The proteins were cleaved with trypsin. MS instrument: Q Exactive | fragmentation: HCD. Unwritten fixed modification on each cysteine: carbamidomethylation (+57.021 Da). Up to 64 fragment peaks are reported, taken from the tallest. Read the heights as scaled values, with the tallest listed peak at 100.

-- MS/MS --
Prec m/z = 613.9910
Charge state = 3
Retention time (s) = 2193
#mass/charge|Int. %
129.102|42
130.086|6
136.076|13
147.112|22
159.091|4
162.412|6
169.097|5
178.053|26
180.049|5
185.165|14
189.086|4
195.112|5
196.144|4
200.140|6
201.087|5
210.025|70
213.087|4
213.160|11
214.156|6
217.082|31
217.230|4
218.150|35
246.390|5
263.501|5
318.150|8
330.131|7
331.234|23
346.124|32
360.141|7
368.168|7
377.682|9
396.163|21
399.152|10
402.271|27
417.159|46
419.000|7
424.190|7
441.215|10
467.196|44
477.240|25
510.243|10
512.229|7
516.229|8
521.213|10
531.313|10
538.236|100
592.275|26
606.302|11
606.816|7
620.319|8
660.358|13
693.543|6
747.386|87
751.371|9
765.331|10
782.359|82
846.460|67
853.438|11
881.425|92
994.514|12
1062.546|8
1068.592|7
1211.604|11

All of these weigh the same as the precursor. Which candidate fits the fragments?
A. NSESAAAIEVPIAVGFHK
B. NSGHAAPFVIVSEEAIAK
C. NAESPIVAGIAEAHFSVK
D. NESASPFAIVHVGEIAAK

The answer is B. Ion matches (b and y): 1 for A, 16 for B, 1 for C and 4 for D.

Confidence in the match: secure
Assignments: {"147.112": "y1", "218.150": "y2", "331.234": "y3", "402.271": "y4", "531.313": "y5", "660.358": "y6", "747.386": "y7", "846.460": "y8", "396.163": "b4", "467.196": "b5", "538.236": "b6", "318.150": "b7++", "782.359": "b8", "881.425": "b9", "441.215": "b9++", "994.514": "b10", "129.102": "y1-H2O", "130.086": "y1-NH3", "200.140": "y2-H2O", "521.213": "b6-NH3", "765.331": "b8-NH3", "368.168": "a4", "510.243": "a6", "169.097": "int AP", "185.165": "int VI-CO", "189.086": "int SE-CO", "201.087": "int EA", "213.160": "int VI", "217.082": "int SE", "330.131": "int EEA", "346.124": "int SEE", "417.159": "int SEEA"}